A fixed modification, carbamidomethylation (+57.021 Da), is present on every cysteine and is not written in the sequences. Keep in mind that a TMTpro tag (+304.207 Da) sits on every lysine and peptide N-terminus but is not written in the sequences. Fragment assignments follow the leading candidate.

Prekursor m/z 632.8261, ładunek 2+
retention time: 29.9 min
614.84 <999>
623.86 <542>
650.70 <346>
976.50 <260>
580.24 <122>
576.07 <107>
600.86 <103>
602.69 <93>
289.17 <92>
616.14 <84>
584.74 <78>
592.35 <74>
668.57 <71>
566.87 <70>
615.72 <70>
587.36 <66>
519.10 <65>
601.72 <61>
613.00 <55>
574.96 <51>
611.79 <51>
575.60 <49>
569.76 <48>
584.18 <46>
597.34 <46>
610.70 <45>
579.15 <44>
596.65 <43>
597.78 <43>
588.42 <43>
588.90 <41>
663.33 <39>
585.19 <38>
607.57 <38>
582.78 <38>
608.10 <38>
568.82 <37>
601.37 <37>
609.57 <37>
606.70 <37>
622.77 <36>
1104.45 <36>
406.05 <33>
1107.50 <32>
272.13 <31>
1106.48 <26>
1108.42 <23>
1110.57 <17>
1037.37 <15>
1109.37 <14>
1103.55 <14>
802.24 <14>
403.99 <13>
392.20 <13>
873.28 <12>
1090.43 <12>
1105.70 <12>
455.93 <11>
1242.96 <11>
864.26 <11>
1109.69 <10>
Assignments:
y2 +NR	289.17
b3 +SAE	592.35
b4 +A	663.33
b7 +PTD	976.50
y2-NH3	272.13
y5-H2O	584.18
parent-H2O^2+	623.86
What it could be: {"SAEAPTDNR": 0.99}
Modified residues: only the fixed ones
Molecular formula: C45[13C]7H86N14[15N]2O20
Calculated monoisotopic mass: 1263.6380 Da
Precursor error: -0.3 ppm
Matched intensity: 23%
Backbone bonds with an ion: 3 of 8
Source protein: Putative two-component system response regulator (KY5_2676, A0A291Q8E7)
Residues: 2-10
Species: Streptomyces formicae
Measured neutral mass: 1263.638 Da
Order not fixed by the main ion series: S1-E3, P5-D7, N8-R9

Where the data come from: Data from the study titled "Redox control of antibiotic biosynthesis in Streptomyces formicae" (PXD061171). The sample originates from Streptomyces formicae. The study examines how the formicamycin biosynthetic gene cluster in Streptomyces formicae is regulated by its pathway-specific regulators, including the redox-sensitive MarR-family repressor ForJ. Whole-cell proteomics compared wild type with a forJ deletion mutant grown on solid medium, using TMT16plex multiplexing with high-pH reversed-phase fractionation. Conditions of this sample: material: whole-cell biomass; medium: SFM agar; time: 5 days growth. Cleaved with trypsin. Spectra were recorded on Orbitrap Eclipse using CID fragmentation. Expect fragment mass errors of up to 0.5 m/z.